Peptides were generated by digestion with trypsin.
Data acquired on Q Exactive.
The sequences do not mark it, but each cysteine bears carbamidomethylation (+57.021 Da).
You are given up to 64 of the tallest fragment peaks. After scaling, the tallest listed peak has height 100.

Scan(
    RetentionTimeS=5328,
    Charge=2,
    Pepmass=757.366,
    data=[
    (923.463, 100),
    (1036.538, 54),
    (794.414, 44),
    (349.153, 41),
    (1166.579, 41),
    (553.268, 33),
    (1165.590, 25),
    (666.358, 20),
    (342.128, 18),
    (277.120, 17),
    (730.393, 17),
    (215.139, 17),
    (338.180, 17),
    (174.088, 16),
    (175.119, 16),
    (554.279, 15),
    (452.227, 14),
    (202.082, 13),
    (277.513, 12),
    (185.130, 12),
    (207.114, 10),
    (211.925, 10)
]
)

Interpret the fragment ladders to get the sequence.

The 2+ precursor at m/z 757.366 corresponds to a neutral mass of 1512.717 Da.

y series from the C-terminal end, starting value H2O + H+ (19.018):
y1 175.119: +156.101 = R
y2 338.180: +163.061 = Y
y3 452.227: +114.047 = N
y4 553.268: +101.041 = T
y5 666.358: +113.090 = L/I
y6 794.414: +128.056 = Q
y7 923.463: +129.049 = E
y8 1036.538: +113.075 = L/I
y9 1165.590: +129.052 = E
The last y ion falls 348.13 short of MH+, which corresponds to an open gap

Take a proton (1.007) as the start and read the b series from the N-terminus:
b2 202.082: +201.075 = a gap that may be N + S (this step gives no order)
b3 349.153: +147.071 = F

These steps get as far as [gap 201.075]FELEQLTNYR, leaving the gaps open. Any L could be I.

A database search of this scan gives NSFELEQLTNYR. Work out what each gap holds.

The gap of 201.075 is NS, calculated 201.075.
Peptide mass: 1512.721 Da (calculated).

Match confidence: confident, 99%
Peak annotations:
| m/z | ion |
|---|---|
| 175.119 | y1 |
| 338.180 | y2 |
| 452.227 | y3 |
| 553.268 | y4 |
| 666.358 | y5 |
| 794.414 | y6 |
| 923.463 | y7 |
| 1036.538 | y8 |
| 1165.590 | y9 |
| 202.082 | b2 |
| 349.153 | b3 |
| 174.088 | a2 |
| 215.139 | internal LT |
| 277.120 | internal FE |